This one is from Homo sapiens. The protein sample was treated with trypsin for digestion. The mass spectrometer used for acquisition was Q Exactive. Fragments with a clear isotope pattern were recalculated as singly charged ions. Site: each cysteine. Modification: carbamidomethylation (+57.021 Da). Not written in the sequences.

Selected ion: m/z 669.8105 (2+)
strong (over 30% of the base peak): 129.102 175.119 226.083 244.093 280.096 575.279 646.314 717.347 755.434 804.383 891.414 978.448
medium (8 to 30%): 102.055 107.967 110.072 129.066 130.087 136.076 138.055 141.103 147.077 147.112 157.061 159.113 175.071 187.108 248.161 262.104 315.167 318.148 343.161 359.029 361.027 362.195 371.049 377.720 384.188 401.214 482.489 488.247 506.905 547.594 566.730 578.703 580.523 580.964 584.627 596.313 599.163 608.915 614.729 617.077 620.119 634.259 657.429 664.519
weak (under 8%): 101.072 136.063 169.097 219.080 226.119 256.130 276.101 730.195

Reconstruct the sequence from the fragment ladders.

The precursor ion (m/z 669.8105, charge 2+) has a neutral mass of 1337.606 Da.

y series, C-terminal end first, starting from the mass of water plus a proton (19.018):
y1 175.119: +156.101 = R
y3 401.214: +226.095 = a gap consistent with E + P
y4 488.247: +87.033 = S
y5 575.279: +87.032 = S
y6 646.314: +71.035 = A
y7 717.347: +71.033 = A
y8 804.383: +87.036 = S
y9 891.414: +87.031 = S
y10 978.448: +87.034 = S
Subtracting the last y ion from MH+: 360.17 = a gap of unknown composition

From the N-terminus, the b series, with one proton (1.007) as its origin:
b2 175.071: +174.064 = tentatively S + S
b3 262.104: +87.033 = S

Joining the ladders at b 262.104 and y 978.448: 99.07 = V

Reading, N- to C-terminus: {174.064}SVSSSAASS{226.095}R (unresolved stretches are given as masses).

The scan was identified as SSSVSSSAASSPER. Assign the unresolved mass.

174.064 Da is SS, whose residues add up to 174.064.
226.095 Da is PE, whose residues add up to 226.095.
Calculated mass 1337.606 Da; observed 1337.606 Da.

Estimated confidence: very strong
Interpreted peaks: imm(E) 102.06, a2 147.08, b2-H2O 157.06, int(SV-CO) 159.11, int(SV-H2O) 169.10, b2 175.07, y1 175.12, int(SV) 187.11, b3-H2O 244.09, b3 262.10, b4-H2O 343.16, y3-NH3 384.19, y3 401.21, y4 488.25, y5 575.28, y6 646.31, y7 717.35, y8 804.38, y9 891.41, y10 978.45